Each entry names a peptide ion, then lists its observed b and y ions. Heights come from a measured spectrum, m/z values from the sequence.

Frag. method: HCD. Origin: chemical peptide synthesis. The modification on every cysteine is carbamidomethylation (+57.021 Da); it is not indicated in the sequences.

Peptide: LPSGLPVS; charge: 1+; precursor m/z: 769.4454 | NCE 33
205.1183 4 y2
211.1441 12 b2
298.1761 4 b3
302.1711 65 y3
355.1976 100 b4
415.2551 5 y4
468.2816 55 b5
559.3086 11 y6
565.3344 5 b6
656.3614 12 y7
664.4028 8 b7

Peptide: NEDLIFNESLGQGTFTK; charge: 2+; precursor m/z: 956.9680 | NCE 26
147.1128 4 y1
244.0928 40 b2
248.1605 6 y2
359.1198 62 b3
395.2289 9 y3
472.2038 85 b4
496.2766 6 y4
553.2980 16 y5
585.2878 24 b5
681.3566 8 y6
732.3563 8 b6
738.3781 37 y7
851.4622 11 y8
938.4942 32 y9
975.4418 8 b8
1062.4739 3 b9
1067.5367 16 y10
1181.5797 46 y11
1328.6481 100 y12
1441.7322 30 y13
1554.8163 5 y14
1669.8431 9 y15

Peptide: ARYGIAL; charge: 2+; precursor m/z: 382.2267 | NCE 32
132.1019 100 y1
203.1390 35 y2
228.1455 13 b2
391.2088 4 b3
448.2303 63 b4
561.3143 88 b5
632.3515 59 b6

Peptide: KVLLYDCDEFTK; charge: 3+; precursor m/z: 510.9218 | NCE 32
147.1128 39 y1
228.1707 7 b2
248.1605 40 y2
341.2547 26 b3
395.2289 42 y3
400.1682 15 y6++
454.3388 100 b4
524.2715 37 y4
617.4021 27 b5
639.2985 64 y5
732.4291 22 b6
799.3291 56 y6
914.3560 53 y7
1077.4193 10 y8
1136.5293 4 b9

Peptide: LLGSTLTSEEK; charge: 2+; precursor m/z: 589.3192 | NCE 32
147.1128 5 y1
227.1754 47 b2
276.1554 9 y2
284.1969 9 b3
371.2289 1 b4
405.1980 5 y3
492.2300 18 y4
532.7772 1 y10++
593.2777 23 y5
706.3618 11 y6
807.4094 11 y7
894.4415 10 y8
951.4630 100 y9
1064.5470 15 y10

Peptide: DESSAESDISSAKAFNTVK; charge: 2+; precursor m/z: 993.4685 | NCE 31
147.1128 22 y1
245.0768 64 b2
246.1812 18 y2
332.1089 33 b3
347.2289 16 y3
419.1409 12 b4
461.2718 23 y4
490.1780 28 b5
526.7904 2 y10++
583.3324 6 y11++
608.3402 28 y5
619.2206 25 b6
640.8459 6 y12++
679.3774 44 y6
684.3619 21 y13++
706.2526 6 b7
748.8832 17 y14++
784.4017 20 y15++
807.4723 24 y7
821.2795 19 b8
827.9178 20 y16++
871.4338 34 y17++
878.5094 20 y8
934.3636 8 b9
935.9551 7 y18++
965.5414 40 y9
1052.5735 100 y10
1165.6576 39 y11
1280.6844 30 y12
1367.7166 62 y13
1378.5968 8 b14
1496.7592 33 y14
1525.6653 5 b15
1567.7963 14 y15
1639.7083 2 b16
1654.8282 5 y16
1740.7559 2 b17

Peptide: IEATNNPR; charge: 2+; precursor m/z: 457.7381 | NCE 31
175.1190 9 y1
243.1339 39 b2
272.1717 9 y2
314.1711 3 b3
386.2146 8 y3
415.2187 4 b4
500.2576 9 y4
601.3052 23 y5
672.3423 100 y6
801.3849 43 y7

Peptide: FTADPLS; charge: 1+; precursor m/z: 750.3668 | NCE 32
219.1339 10 y2
249.1234 30 b2
316.1867 100 y3
320.1605 3 b3
431.2137 9 y4
435.1874 30 b4
532.2402 12 b5
645.3243 10 b6

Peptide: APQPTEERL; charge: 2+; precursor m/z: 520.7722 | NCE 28
169.0972 8 b2
288.2030 2 y2
297.1557 10 b3
324.1716 2 y5++
372.6980 5 y6++
417.2456 6 y3
436.7273 3 y7++
485.2536 32 y8++
546.2882 2 y4
647.3359 6 y5
744.3887 100 y6
872.4472 18 y7
969.5000 1 y8

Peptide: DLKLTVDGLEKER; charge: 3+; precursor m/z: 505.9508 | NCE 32
175.1190 14 y1
216.6319 3 y3++
229.1183 8 b2
281.1532 6 y4++
304.1616 11 y2
337.6952 9 y5++
357.2133 7 b3
366.2060 66 y6++
393.2238 2 b7++
421.7346 1 b8++
423.7194 24 y7++
432.2565 34 y3
470.2973 15 b4
473.2536 25 y8++
523.7775 69 y9++
561.2991 56 y4
571.3450 19 b5
580.3195 100 y10++
644.3670 60 y11++
670.4134 4 b6
674.3832 7 y5
731.4046 27 y6
785.4404 4 b7
842.4618 7 b8
846.4316 35 y7
945.5000 12 y8
1046.5476 9 y9
1159.6317 2 y10

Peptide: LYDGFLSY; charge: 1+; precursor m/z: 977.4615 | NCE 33
182.0812 32 y1
269.1132 92 y2
277.1547 84 b2
382.1973 18 y3
392.1816 100 b3
449.2031 84 b4
596.2715 61 b5
709.3555 8 b6
796.3876 5 b7

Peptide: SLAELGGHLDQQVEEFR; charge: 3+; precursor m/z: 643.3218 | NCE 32
175.1190 18 y1
201.1234 100 b2
226.1186 4 y3++
272.1605 30 b3
322.1874 38 y2
383.1981 6 b8++
401.2031 14 b4
451.2299 20 y3
497.2536 2 b10++
514.2871 3 b5
525.7462 1 y8++
580.2725 38 y4
582.2882 1 y9++
625.3122 3 b12++
650.8177 31 y10++
679.3409 43 y5
707.8391 49 y12++
764.3812 57 y13++
765.3890 15 b8
807.3995 15 y6
828.9025 24 y14++
864.4210 94 y15++
920.9630 1 y16++
935.4581 20 y7
993.5000 2 b10
1050.4851 42 y8
1121.5586 2 b11
1163.5691 30 y9
1249.6172 1 b12
1300.6281 3 y10
1357.6495 2 y11
1414.6710 4 y12

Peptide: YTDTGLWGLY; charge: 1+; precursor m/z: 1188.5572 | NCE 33
182.0812 26 y1
265.1183 48 b2
295.1652 67 y2
352.1867 13 y3
380.1452 55 b3
481.1929 31 b4
538.2144 62 b5
651.2985 78 b6
837.3777 51 b7
894.3992 100 b8
1007.4833 26 b9

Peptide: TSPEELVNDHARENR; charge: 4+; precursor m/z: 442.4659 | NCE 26
175.1190 7 y1
189.0870 29 b2
261.4720 1 y6+++
289.1619 6 y2
323.1750 2 y5++
337.8287 2 y8+++
391.7044 23 y6++
449.2179 6 y7++
506.2394 53 y8++
526.9255 100 y13+++
555.7736 25 y9++
555.9362 4 y14+++
612.3156 17 y10++
657.3090 2 b6
676.8369 40 y11++
741.3582 27 y12++